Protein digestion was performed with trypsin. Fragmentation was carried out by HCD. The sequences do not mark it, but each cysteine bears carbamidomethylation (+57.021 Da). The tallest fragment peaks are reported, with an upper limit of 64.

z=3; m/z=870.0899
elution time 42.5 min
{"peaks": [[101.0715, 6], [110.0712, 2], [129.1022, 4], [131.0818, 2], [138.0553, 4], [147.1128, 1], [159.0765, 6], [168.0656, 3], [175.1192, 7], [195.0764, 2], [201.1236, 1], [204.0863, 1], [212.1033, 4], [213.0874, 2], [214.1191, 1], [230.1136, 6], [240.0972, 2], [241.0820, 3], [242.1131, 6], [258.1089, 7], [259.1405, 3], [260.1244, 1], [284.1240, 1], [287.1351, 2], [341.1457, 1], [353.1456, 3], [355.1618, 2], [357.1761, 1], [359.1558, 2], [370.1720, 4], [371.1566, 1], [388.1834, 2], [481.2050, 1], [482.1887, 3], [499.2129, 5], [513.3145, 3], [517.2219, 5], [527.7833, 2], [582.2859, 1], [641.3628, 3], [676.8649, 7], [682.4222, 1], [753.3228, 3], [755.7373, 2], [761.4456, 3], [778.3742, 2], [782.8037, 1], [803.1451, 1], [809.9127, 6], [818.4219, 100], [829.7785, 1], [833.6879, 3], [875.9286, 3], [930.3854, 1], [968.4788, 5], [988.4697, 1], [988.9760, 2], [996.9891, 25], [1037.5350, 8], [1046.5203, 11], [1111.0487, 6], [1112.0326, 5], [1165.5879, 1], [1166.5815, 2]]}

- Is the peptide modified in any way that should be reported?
  The answer is no.

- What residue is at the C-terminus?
  R, arginine.

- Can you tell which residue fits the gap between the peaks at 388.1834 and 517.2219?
  The distance between the peaks is 129.0385, which fits the residue mass of glutamate (E), 129.0426.

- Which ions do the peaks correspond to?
  175.12 is y(1) +R; 513.31 is y(5); 527.78 is y(9)(2+); 676.86 is y(12)(2+) +AVQ; 818.42 is y(15)(2+) +PGE; 875.93 is y(16)(2+) +D; 968.48 is y(18)(2+) +GQ; 996.99 is y(19)(2+) +G; 1046.52 is y(20)(2+) +V; 1111.05 is y(21)(2+) +E; 159.08 is b(2) +TG; 260.12 is b(3) +T; 388.18 is b(4) +Q; 517.22 is b(5) +E; 1037.54 is y(9)-NH3; 1165.59 is y(10)-NH3; 809.91 is y(15)-NH3(2+); 988.47 is y(19)-NH3(2+); 242.11 is b(3)-H2O; 370.17 is b(4)-H2O; 371.16 is b(4)-NH3; 499.21 is b(5)-H2O; 131.08 is a(2); 212.10 is int TQ-H2O; 213.09 is int DP; 214.12 is int VGG; 230.11 is int TQ; 240.10 is int QE-H2O; 258.11 is int QE; 284.12 is int PGE; 287.14 is int GTQ; 341.15 is int QDP; 355.16 is int PGEA; 357.18 is int QEV; 359.16 is int TQE; 582.29 is int PGEAVQ; 101.07 is immonium Q; 988.98 is y(19)-NH3(2+) M+1

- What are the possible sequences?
  TGTQEVGGQDPGEAVQPCRQPLGAR
Probability correct: 0.99
Could also be: n/a